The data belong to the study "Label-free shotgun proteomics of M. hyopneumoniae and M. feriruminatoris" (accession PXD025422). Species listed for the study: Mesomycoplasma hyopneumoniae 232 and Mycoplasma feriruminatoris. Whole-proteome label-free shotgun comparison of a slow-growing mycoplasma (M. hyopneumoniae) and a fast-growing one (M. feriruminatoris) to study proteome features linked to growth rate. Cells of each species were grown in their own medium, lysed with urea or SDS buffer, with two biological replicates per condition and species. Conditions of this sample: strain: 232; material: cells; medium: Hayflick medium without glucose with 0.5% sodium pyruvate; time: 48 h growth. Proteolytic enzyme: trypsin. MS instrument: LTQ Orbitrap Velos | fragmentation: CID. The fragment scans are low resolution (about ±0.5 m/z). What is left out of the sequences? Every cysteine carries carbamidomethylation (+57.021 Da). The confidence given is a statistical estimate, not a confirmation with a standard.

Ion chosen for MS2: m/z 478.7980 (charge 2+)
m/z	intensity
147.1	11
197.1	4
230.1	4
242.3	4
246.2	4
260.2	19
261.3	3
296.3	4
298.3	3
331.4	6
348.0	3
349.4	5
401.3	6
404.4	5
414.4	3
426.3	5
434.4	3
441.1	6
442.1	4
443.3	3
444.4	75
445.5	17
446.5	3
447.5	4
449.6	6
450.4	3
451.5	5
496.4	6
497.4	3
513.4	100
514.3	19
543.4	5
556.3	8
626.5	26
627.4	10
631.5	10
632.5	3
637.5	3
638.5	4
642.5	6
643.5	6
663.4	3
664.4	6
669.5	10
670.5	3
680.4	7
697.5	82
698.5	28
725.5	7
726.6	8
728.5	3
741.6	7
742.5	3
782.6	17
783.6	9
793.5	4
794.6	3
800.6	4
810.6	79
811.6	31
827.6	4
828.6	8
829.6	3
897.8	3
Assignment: RQLDLALK, near certain, 99%
Precursor mass error: -0.0 ppm
Matched intensity: 73%
Bond coverage: 5 of 7
Species: Mesomycoplasma hyopneumoniae
Observed mass: 955.581 Da
Fragment matches: y1 (147.1) | y2-H2O (242.3) | y2 (260.2) | y3 (331.4) | y4 (444.4) | y4 isotope (445.5) | b4-NH3 (496.4) | b4 (513.4) | b4 isotope (514.3) | b5 (626.5) | b5 isotope (627.4) | a6 (669.5) | b6-NH3 (680.4) | b6 (697.5) | b6 isotope (698.5) | a7 or y7-H2O (782.6) | b7-NH3 (793.5) | y7 (800.6) | b7 (810.6) | b7 isotope (811.6)